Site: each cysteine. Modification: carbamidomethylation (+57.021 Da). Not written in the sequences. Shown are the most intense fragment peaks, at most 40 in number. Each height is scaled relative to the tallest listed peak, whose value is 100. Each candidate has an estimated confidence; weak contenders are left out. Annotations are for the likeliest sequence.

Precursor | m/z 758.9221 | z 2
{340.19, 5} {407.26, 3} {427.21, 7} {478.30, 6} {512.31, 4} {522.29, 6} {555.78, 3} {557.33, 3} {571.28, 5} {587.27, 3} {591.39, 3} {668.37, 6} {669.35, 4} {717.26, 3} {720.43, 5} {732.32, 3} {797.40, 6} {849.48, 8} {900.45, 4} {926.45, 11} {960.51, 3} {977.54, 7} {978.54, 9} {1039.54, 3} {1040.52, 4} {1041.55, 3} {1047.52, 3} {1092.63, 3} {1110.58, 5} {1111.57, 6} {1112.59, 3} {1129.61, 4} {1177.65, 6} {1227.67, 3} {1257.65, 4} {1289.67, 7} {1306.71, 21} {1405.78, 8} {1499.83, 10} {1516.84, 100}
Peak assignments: nothing assigned
Proposed peptide: unknown
Measured neutral mass: 1515.830 Da

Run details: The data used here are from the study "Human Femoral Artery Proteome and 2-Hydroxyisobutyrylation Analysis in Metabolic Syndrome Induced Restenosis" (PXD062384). Species: Homo sapiens. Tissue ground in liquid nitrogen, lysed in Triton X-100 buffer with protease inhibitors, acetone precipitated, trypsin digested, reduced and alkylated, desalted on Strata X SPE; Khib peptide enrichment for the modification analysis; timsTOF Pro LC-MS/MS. Protein cleavage by trypsin. The instrument was timsTOF Pro. These are deconvoluted peaks, so an ion of higher charge, the precursor included, can appear at its 1+ m/z.